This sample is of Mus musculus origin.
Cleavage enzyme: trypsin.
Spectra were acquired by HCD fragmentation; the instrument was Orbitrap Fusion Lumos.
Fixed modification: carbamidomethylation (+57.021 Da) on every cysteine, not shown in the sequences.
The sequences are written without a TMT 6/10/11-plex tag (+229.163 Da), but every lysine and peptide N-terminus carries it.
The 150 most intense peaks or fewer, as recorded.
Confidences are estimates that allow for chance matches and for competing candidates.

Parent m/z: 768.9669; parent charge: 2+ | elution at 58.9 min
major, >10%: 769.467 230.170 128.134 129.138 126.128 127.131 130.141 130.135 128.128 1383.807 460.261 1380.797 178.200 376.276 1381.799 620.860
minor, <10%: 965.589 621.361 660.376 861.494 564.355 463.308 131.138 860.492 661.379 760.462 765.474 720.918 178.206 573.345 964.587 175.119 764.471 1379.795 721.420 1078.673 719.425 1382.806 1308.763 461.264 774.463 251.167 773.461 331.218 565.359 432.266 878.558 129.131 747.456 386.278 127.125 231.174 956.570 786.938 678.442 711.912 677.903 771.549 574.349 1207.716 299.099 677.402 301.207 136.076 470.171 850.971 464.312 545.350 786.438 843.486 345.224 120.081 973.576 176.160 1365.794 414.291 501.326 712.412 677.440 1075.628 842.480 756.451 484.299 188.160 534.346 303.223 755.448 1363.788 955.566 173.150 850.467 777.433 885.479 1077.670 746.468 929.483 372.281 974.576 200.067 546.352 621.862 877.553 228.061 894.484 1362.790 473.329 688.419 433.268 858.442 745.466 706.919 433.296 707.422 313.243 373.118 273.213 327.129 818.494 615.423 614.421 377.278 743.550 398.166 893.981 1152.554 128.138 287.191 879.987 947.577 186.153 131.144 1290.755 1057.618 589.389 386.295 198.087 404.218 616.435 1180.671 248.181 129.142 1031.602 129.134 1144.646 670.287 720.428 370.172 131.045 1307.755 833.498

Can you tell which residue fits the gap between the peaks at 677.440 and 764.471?
For a gap of 87.031, the match is serine (S), with residue mass 87.032.

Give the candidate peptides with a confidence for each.
TEISLSLTSK (confidence 99%)

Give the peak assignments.
mz,ion
376.28,y1 +K
463.31,y2 +S
564.36,y3 +T
677.44,y4 +L
764.47,y5 +S
877.55,y6 +L
964.59,y7 +S
1077.67,y8 +I
331.22,b1 +T
460.26,b2 +E
573.35,b3 +I
660.38,b4 +S
773.46,b5 +L
860.49,b6 +S
973.58,b7 +L
746.47,y5-H2O
755.45,b5-H2O
842.48,b6-H2O
955.57,b7-H2O
303.22,a1
432.27,a2
545.35,a3
745.47,a5
230.17,whole tag
126.13,reporter ion
127.13,reporter ion
127.13,reporter ion
128.13,reporter ion
128.13,reporter ion
128.14,reporter ion
129.13,reporter ion
129.13,reporter ion
129.14,reporter ion
129.14,reporter ion
130.14,reporter ion
130.14,reporter ion
131.14,reporter ion
131.14,reporter ion
231.17,whole tag isotope
377.28,y1 isotope
433.27,a2 isotope
461.26,b2 isotope
464.31,y2 isotope
546.35,a3 isotope
565.36,y3 isotope
574.35,b3 isotope
861.49,b6 isotope
974.58,b7 isotope

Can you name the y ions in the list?
y1, y2, y3, y4, y5, y6, y7 and y8.

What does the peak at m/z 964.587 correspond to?
The identity of the m/z 964.587 peak is y7: the last 7 residues (SLSLTSK), charge 1+.